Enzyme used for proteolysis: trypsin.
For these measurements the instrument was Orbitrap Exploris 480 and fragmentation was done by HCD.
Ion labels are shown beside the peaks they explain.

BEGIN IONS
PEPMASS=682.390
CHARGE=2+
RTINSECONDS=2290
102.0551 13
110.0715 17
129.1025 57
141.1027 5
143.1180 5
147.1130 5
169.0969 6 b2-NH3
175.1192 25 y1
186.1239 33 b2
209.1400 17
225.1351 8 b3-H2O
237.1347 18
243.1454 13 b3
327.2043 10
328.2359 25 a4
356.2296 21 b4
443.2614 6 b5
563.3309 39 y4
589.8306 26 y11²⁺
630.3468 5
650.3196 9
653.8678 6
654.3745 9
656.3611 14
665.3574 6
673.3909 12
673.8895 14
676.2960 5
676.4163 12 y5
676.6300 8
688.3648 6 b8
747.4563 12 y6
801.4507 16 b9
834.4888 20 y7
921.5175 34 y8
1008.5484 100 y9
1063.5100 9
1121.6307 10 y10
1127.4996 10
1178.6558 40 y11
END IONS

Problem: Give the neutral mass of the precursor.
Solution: (m/z − 1.00728) × 2 = 1362.765 Da.

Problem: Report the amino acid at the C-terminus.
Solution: Arginine, R.

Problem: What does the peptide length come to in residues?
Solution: The peptide has 13 residues.

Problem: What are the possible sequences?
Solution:
- GKGISSSALPYKR: very strong

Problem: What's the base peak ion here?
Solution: m/z 1008.5484 represents y9, namely the last 9 residues (SSSALPYKR), charge 1+.

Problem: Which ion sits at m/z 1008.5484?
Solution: The peak at m/z 1008.5484 is assigned to y9, which represents the last 9 residues (SSSALPYKR), charge 1+.

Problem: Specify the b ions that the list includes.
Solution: b2, b3, b4, b5, b8 and b9.